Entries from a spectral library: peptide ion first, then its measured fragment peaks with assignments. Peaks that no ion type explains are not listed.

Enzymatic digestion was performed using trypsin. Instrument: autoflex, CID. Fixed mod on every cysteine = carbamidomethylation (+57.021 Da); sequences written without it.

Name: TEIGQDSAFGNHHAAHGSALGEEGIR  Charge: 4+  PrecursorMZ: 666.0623
mz=231.097 int=10 b(2)
mz=344.184 int=6 b(3)
mz=345.221 int=3 y(3)
mz=660.330 int=15 y(6)
mz=771.381 int=4 y(15)^2+
mz=773.411 int=12 y(7)
mz=844.451 int=9 y(8)
mz=848.401 int=4 y(17)-NH3^2+
mz=930.454 int=11 y(18)^2+
mz=988.519 int=10 y(10)
mz=1125.553 int=7 y(11)
mz=1207.568 int=5 y(24)-NH3^2+
mz=1216.089 int=4 y(24)^2+
mz=1712.817 int=14 y(17)
mz=1859.885 int=23 y(18)
mz=1930.937 int=10 y(19)
mz=2017.983 int=13 y(20)
mz=2132.981 int=44 y(21)
mz=2244.050 int=13 y(22)-NH3
mz=2261.040 int=16 y(22)
mz=2300.073 int=10 y(23)-H2O
mz=2301.012 int=11 y(23)-NH3
mz=2318.063 int=87 y(23)
mz=2413.120 int=11 y(24)-H2O
mz=2431.140 int=100 y(24)
mz=2560.202 int=5 y(25)
ID confidence: 99%